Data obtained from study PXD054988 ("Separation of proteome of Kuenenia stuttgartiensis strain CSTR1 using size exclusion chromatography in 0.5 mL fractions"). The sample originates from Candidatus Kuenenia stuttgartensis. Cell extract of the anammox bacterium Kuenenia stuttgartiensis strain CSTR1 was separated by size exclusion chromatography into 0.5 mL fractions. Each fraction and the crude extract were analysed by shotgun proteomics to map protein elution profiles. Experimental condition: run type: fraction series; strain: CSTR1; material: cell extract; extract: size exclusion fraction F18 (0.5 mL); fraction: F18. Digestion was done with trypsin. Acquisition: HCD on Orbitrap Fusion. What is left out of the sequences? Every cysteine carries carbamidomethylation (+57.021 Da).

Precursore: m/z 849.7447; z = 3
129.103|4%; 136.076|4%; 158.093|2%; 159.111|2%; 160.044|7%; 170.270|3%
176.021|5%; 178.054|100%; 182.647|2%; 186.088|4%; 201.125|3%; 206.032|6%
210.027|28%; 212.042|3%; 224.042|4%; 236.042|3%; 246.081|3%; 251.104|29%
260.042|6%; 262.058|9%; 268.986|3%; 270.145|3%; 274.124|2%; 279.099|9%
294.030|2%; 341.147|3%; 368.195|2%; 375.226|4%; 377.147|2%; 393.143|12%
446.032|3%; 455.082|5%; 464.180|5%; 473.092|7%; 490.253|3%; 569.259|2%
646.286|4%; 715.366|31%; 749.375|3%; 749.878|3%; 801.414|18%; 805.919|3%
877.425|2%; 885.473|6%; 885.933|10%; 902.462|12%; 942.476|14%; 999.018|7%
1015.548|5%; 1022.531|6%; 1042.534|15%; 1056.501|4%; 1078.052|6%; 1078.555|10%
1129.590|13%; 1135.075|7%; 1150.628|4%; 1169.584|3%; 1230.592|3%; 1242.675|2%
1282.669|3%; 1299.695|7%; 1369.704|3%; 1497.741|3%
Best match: DYNASLICLTMDKHGIPQDVEK 0.99
Share of listed intensity explained: 42%
Observed mass: 2546.212 Da
Order not fixed by the main ion series: D1-Y2, T10-D12, G15-I16, P17-Q18, V20-K22
Identified fragments:
129.103|4% <y1-18>; 136.076|4% <immonium Y>; 158.093|2% <unassigned>; 159.111|2% <unassigned>; 160.044|7% <unassigned>; 170.270|3% <unassigned>
176.021|5% <unassigned>; 178.054|100% <unassigned>; 182.647|2% <unassigned>; 186.088|4% <unassigned>; 201.125|3% <unassigned>; 206.032|6% <unassigned>
210.027|28% <unassigned>; 212.042|3% <unassigned>; 224.042|4% <unassigned>; 236.042|3% <unassigned>; 246.081|3% <unassigned>; 251.104|29% <a2>
260.042|6% <unassigned>; 262.058|9% <unassigned>; 268.986|3% <unassigned>; 270.145|3% <unassigned>; 274.124|2% <unassigned>; 279.099|9% <b2>
294.030|2% <unassigned>; 341.147|3% <internal-PQD>; 368.195|2% <unassigned>; 375.226|4% <y3>; 377.147|2% <unassigned>; 393.143|12% <b3>
446.032|3% <unassigned>; 455.082|5% <unassigned>; 464.180|5% <b4>; 473.092|7% <unassigned>; 490.253|3% <y4>; 569.259|2% <internal-PQDVE>
646.286|4% <b6-18>; 715.366|31% <y6>; 749.375|3% <y13^2>; 749.878|3% <y13^2 isotope>; 801.414|18% <unassigned>; 805.919|3% <y14^2>
877.425|2% <y15-17^2>; 885.473|6% <y8>; 885.933|10% <y15^2>; 902.462|12% <unassigned>; 942.476|14% <y16^2>; 999.018|7% <y17^2>
1015.548|5% <unassigned>; 1022.531|6% <y9>; 1042.534|15% <y18^2>; 1056.501|4% <unassigned>; 1078.052|6% <y19^2>; 1078.555|10% <y19^2 isotope>
1129.590|13% <unassigned>; 1135.075|7% <y20^2>; 1150.628|4% <y10>; 1169.584|3% <unassigned>; 1230.592|3% <unassigned>; 1242.675|2% <unassigned>
1282.669|3% <unassigned>; 1299.695|7% <unassigned>; 1369.704|3% <unassigned>; 1497.741|3% <y13>